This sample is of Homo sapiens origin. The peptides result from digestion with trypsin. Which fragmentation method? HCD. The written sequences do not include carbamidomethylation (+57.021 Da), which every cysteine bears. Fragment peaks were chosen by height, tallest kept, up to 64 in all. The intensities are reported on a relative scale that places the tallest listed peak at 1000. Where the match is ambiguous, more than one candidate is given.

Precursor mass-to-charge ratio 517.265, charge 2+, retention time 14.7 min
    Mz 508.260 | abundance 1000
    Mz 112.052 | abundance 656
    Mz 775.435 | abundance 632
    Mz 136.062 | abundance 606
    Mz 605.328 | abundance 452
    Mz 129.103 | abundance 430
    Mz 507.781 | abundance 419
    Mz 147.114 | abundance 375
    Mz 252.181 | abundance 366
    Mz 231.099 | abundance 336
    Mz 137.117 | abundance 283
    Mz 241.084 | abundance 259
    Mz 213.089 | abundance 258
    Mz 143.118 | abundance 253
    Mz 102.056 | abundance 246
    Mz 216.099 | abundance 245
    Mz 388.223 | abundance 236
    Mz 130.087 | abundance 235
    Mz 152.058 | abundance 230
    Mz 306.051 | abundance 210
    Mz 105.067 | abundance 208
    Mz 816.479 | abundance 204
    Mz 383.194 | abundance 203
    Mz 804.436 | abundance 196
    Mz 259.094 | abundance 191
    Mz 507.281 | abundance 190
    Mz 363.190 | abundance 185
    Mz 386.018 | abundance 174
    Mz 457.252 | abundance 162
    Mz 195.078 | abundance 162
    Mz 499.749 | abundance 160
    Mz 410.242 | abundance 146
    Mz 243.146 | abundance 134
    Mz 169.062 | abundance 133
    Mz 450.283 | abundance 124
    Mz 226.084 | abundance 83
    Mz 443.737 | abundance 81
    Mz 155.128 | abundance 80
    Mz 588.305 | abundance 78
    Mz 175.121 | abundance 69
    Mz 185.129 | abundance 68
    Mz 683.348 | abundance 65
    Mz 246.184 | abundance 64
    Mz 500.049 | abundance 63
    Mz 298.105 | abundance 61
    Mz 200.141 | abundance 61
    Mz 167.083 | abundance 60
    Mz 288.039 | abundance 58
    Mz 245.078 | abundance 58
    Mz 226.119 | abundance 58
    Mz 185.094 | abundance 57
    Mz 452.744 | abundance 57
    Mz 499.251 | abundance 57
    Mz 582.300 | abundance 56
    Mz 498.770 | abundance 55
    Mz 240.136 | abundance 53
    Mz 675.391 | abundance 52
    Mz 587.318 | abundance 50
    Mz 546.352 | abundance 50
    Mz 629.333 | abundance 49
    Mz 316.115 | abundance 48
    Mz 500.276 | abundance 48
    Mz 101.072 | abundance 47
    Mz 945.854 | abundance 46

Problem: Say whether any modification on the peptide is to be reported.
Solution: None to report.

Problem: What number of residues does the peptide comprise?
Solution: Residues: 9.

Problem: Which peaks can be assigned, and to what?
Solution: 147.114: y1; 363.190: y3; 605.328: y5; 775.435: y7; 388.223: y7++; 452.744: y8++; 259.094: b2; 316.115: b3; 129.103: y1-H2O; 130.087: y1-NH3; 587.318: y5-H2O; 588.305: y5-NH3; 443.737: y8-H2O++; 241.084: b2-H2O; 298.105: b3-H2O; 102.056: a1; 231.099: a2; 508.260: parent-H2O++

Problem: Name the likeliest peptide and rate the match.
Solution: EEGINKSEK, secure

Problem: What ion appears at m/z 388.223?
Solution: The annotation at m/z 388.223 is y7++, which stands for the last 7 residues (GINKSEK), charge 2+.

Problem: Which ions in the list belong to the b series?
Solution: b2 and b3.

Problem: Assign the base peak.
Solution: The ion at m/z 508.260 is parent-H2O++, corresponding to the whole peptide after loss of water.

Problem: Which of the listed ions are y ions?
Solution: y1, y3, y5, y7 and y8.